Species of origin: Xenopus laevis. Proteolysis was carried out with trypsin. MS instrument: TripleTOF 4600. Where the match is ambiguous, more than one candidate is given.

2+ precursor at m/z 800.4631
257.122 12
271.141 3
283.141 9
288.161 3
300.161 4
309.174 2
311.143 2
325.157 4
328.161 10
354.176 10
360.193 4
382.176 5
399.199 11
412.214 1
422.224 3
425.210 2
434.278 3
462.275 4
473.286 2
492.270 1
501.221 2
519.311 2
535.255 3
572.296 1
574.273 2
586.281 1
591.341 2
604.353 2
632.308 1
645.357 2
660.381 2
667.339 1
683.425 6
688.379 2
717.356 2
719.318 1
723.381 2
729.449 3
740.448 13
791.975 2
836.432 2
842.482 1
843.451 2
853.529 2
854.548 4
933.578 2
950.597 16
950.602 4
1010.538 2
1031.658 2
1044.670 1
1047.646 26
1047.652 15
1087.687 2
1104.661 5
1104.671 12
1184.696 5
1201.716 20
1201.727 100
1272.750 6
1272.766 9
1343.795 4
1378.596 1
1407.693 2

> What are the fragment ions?
- y4, 473.286
- y6, 683.425
- y7, 740.448
- y8, 853.529
- y9, 950.597
- y10, 1047.646
- y11, 1104.661
- y12, 1201.716
- y13, 1272.750
- y14, 1343.795
- b3, 257.122
- b4, 328.161
- b5, 399.199
- y12-NH3, 1184.696
- b4-NH3, 311.143
- b5-NH3, 382.176
- b8-H2O, 632.308
- b10-NH3, 843.451
- internal QAA, 271.141
- internal PGPPL, 462.275

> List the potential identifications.
AGQAAPGPPLGPILGQR
Probability: 99%